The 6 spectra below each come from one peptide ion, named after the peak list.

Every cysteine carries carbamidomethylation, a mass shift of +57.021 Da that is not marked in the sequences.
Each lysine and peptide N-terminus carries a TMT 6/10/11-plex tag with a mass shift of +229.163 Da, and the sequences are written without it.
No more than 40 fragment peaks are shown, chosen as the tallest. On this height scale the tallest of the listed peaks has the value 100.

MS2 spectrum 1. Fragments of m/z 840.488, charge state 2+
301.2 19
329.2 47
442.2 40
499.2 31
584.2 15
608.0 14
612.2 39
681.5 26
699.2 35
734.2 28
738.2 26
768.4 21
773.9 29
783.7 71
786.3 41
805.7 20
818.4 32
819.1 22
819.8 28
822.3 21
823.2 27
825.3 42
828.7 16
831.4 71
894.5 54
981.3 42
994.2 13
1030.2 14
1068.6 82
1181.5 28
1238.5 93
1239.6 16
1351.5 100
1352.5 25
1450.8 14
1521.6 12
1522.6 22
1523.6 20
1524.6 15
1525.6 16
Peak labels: a1 301.2 | b1 329.2 | b2 442.2 | b3 499.2 | a4 584.2 | b4 612.2 | b5 699.2 | b6-H2O 768.4 | b6 786.3 | precursor-H2O^2 831.4 | y8 894.5 | y9 981.3 | b8 1030.2 | y10 1068.6 | y11 1181.5 | y12 1238.5 | y12 M+1 1239.6 | y13 1351.5 | y13 M+1 1352.5
Proposed peptide: VLGLSSPFTLGGFR (99%)

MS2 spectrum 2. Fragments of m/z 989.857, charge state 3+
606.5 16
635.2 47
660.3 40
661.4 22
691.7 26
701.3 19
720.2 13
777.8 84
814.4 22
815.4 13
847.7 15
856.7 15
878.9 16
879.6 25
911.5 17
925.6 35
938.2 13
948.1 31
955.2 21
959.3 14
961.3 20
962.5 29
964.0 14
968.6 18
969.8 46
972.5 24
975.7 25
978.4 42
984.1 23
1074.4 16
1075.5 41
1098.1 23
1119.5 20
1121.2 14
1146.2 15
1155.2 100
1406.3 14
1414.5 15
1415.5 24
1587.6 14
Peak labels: b9^2 606.5 | b10^2 635.2 | y6 660.3 | y6 M+1 661.4 | b5 701.3 | b13^2 777.8 | b6 814.4 | b6 M+1 815.4 | b15^2 856.7 | y17^2 878.9 | b17-H2O^2 959.3 | b7 961.3 | b17^2 968.6 | precursor-H2O^3 984.1 | b8 1074.4 | y10 1119.5 | y13 1414.5
Proposed peptide: ETAAVIFLHGLGDTGHSWADALSTIR (99%)

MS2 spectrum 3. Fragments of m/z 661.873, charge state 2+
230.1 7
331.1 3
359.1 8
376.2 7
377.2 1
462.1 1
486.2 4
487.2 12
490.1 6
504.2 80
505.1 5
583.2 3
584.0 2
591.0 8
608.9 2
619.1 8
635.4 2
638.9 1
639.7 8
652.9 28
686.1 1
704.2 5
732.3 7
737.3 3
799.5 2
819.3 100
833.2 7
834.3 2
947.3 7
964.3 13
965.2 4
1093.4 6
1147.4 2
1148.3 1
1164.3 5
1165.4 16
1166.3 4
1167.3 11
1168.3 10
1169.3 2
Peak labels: a1 331.1 | y1 376.2 | y1 M+1 377.2 | a2 462.1 | y2-H2O 486.2 | y2-NH3 487.2 | b2 490.1 | y2 504.2 | y2 M+1 505.1 | b3 591.0 | y3 619.1 | precursor-H2O^2 652.9 | b4 704.2 | y4 732.3 | b5 819.3 | y5 833.2 | y5 M+1 834.3 | y6 964.3 | y6 M+1 965.2
Proposed peptide: EMTLDQK (99%)

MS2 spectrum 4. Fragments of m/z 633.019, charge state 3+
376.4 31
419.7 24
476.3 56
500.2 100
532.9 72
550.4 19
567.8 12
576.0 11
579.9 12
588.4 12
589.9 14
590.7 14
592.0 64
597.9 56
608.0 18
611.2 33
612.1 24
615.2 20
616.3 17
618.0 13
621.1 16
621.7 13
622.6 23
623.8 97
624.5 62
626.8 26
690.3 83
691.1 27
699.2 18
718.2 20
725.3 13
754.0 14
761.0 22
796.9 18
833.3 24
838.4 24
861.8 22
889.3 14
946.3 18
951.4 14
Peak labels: b8^2 419.7 | b9^2 476.3 | y4 500.2 | b10^2 532.9 | b13-H2O^2 690.3 | b13^2 699.2 | y6 718.2 | b7 725.3 | y7 833.3 | b8 838.4 | b16^2 861.8 | y8 946.3
Proposed peptide: GGPGGGLIIIDSMPDIR (90%)

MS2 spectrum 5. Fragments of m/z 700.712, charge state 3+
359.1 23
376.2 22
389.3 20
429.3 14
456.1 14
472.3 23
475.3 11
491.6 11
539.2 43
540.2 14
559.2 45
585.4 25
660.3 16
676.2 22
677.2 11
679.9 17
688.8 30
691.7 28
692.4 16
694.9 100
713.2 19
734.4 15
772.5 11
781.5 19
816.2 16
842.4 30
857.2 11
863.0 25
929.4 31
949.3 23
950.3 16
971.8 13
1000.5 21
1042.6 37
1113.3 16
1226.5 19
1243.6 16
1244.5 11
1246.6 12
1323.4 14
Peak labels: y1-NH3 359.1 | y1 376.2 | y4^2 389.3 | y2 539.2 | y2 M+1 540.2 | b4 660.3 | y3 676.2 | y3 M+1 677.2 | precursor-H2O^3 694.9 | b11^2 713.2 | b12-H2O^2 772.5 | b12^2 781.5 | b6-H2O 857.2 | b13^2 863.0 | y6 949.3 | y6 M+1 950.3 | b10 1323.4
Proposed peptide: MTVVQSYLGDTHYK (90%)

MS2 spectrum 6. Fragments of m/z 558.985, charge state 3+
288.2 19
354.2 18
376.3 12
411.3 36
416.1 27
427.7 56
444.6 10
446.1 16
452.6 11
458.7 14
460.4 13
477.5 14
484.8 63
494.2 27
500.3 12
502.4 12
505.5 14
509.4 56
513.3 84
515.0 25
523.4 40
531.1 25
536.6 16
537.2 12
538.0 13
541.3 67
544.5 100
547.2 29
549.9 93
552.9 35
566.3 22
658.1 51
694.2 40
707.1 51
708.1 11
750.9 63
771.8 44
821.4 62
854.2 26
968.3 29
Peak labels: y2 288.2 | y5^2 354.2 | b5^2 411.3 | y3 416.1 | y6^2 427.7 | b6^2 484.8 | y7^2 509.4 | precursor-H2O^3 552.9 | b7^2 566.3 | b4 658.1 | b9^2 694.2 | y5 707.1 | y5 M+1 708.1 | b10^2 750.9 | b5 821.4 | y6 854.2 | b6 968.3
Proposed peptide: TTLLYFYQQLR (99%)

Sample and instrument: organism=Mus musculus. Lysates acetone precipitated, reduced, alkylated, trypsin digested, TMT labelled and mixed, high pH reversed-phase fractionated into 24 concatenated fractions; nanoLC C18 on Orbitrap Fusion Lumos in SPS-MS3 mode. The protease here was trypsin. Fragmented by CID. Low-resolution MS/MS; allow 0.5 m/z on fragment masses.